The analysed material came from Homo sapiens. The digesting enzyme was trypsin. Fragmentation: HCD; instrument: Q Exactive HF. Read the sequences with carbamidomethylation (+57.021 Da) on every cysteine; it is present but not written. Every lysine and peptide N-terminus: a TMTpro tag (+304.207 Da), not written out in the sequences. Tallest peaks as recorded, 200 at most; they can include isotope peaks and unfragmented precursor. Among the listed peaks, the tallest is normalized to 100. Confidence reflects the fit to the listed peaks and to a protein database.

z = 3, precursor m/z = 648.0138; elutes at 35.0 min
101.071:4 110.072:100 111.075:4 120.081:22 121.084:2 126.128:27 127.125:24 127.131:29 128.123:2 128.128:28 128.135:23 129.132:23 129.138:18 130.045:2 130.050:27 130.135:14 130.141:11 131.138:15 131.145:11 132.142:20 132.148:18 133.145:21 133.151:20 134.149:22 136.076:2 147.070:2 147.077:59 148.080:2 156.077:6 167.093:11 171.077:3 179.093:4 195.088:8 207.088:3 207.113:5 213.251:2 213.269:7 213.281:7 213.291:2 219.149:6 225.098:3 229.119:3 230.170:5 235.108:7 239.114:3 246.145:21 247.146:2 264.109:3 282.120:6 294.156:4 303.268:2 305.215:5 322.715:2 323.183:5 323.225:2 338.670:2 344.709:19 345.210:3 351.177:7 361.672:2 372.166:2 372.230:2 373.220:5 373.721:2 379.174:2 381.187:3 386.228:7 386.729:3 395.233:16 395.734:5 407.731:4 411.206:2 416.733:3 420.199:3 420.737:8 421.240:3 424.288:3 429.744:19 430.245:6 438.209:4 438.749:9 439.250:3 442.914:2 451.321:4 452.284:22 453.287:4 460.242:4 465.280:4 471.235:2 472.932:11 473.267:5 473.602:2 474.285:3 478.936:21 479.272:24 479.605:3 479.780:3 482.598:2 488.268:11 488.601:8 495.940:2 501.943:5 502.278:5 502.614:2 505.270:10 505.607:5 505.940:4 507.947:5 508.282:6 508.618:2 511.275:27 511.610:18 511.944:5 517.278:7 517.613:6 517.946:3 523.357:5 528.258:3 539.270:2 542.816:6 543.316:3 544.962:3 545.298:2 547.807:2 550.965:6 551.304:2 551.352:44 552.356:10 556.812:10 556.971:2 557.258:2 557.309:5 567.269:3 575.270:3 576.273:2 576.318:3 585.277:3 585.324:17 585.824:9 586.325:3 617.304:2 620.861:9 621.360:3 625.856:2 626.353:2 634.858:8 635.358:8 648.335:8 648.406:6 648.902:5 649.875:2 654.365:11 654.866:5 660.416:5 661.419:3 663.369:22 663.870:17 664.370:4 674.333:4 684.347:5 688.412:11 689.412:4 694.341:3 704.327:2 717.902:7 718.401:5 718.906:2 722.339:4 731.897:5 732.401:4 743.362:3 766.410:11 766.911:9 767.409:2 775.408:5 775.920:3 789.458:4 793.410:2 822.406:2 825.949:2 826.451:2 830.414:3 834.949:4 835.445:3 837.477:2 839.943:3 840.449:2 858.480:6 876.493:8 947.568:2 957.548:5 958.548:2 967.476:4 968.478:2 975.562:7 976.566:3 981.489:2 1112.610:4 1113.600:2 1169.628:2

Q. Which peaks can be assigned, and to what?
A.
110.07,H immonium
147.08,y1
551.35,b2
127.13,reporter
128.13,reporter
126.13,reporter
127.13,reporter
129.13,reporter
128.14,reporter
120.08,F immonium
452.28,b1
134.15,reporter
663.37,b10 2+
246.15,y2
133.15,reporter
132.14,reporter
133.15,reporter
344.71,b3 2+
429.74,b5-H2O 2+
132.15,reporter
129.14,reporter
663.87,b10 2+ 13C
585.32,b8 2+
395.23,b4 2+
131.14,reporter
130.14,reporter
167.09,internal HG-CO
766.41,b12-H2O 2+
130.14,reporter
131.15,reporter
688.41,b3
654.37,b10-H2O 2+
556.81,b7 2+
552.36,b2 13C
585.82,b8 2+ 13C
438.75,b5 2+
766.91,b12-H2O 2+ 13C
195.09,internal HG
634.86,b9 2+
876.49,b5
635.36,b9 2+ 13C
975.56,b6
235.11,internal SF
351.18,internal HGVG
386.23,b4-H2O 2+
858.48,b5-H2O
219.15,internal FV-CO
430.25,b5-H2O 2+ 13C
282.12,internal GHS
305.22,cleaved tag
775.41,b12 2+
957.55,b6-H2O
731.90,b11 2+
395.73,b4 2+ 13C
523.36,a2
557.31,b7 2+ 13C
660.42,a3
207.11,internal SF-CO
654.87,b10-H2O 2+ 13C
674.33,y6
453.29,b1 13C
294.16,internal VHG
789.46,b4
111.08,H immonium 13C
689.41,b3 13C
732.40,b11 2+ 13C
967.48,y9
1112.61,b7
664.37,b10 2+ 13C2
101.07,Q immonium
424.29,a1
264.11,internal GHS-H2O
229.12,y2-NH3
207.09,internal HS-H2O
976.57,b6 13C
586.33,b8 2+ 13C2
345.21,b3 2+ 13C
225.10,internal HS
839.94,b13-H2O 2+
439.25,b5 2+ 13C
381.19,internal SVHG
830.41,y8
576.32,b8-H2O 2+
239.11,internal HT
661.42,a3 13C
386.73,b4-H2O 2+ 13C
547.81,b7-H2O 2+
247.15,internal FV
968.48,y9 13C
958.55,b6-H2O 13C
947.57,a6
121.08,F immonium 13C
626.35,b9-H2O 2+ 13C
372.17,internal HSF
148.08,y1 13C
128.12,reporter
767.41,b12-H2O 2+ 13C2
840.45,b13-H2O 2+ 13C
471.24,internal HSFV
617.30,y5
625.86,b9-H2O 2+

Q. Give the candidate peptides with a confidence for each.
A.
1) FVHTSVHGVGHSFVQ, 99%